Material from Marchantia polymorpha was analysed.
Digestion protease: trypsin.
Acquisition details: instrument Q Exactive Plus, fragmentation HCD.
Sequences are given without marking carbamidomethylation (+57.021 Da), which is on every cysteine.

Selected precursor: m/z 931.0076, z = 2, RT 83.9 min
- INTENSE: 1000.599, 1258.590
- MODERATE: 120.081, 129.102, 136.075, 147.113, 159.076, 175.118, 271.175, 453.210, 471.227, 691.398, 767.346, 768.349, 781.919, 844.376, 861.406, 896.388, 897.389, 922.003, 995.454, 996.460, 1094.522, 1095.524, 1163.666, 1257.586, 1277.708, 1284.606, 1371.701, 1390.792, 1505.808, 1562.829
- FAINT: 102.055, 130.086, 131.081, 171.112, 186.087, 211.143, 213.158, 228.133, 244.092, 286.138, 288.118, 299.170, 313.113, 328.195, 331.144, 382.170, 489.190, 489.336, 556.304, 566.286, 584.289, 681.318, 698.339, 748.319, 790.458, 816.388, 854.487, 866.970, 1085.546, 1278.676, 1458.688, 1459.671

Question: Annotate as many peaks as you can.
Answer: 147.11 -> y1+ +K | 489.34 -> y4+ +LTK | 691.40 -> y6+ +SD | 790.46 -> y7+ +V | 1000.60 -> y9+ +PL | 1163.67 -> y10+ +Y | 1277.71 -> y11+ +N | 1390.79 -> y12+ +L | 1505.81 -> y13+ +D | 1562.83 -> y14+ +G | 781.92 -> y14++ | 866.97 -> y16++ +GL | 186.09 -> b3+ +AGG | 299.17 -> b4+ +L | 471.23 -> b6+ +GD | 698.34 -> b8+ +LN | 861.41 -> b9+ +Y | 129.10 -> y1-H2O+ | 130.09 -> y1-NH3+ | 453.21 -> b6-H2O+ | 566.29 -> b7-H2O+ | 681.32 -> b8-NH3+ | 844.38 -> b9-NH3+ | 271.18 -> a4+ | 922.00 -> precursor-H2O++ | 171.11 -> internal GL | 211.14 -> internal PL | 213.16 -> internal LV | 228.13 -> internal LN | 286.14 -> internal LGD | 136.08 -> imm Y

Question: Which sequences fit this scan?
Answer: AGGLGDLNYPLVSDLTKK - 99%
Probably co-isolated: SAENSLYVVEGMQFER (2+, m/z 929.94): 159.08 -> b2+ | 175.12 -> y1+ | 288.12 -> b3+ | 489.19 -> b5+ | 767.35 -> y6+ | 896.39 -> y7+ | 995.45 -> y8+ | 1094.52 -> y9+ | 1257.59 -> y10+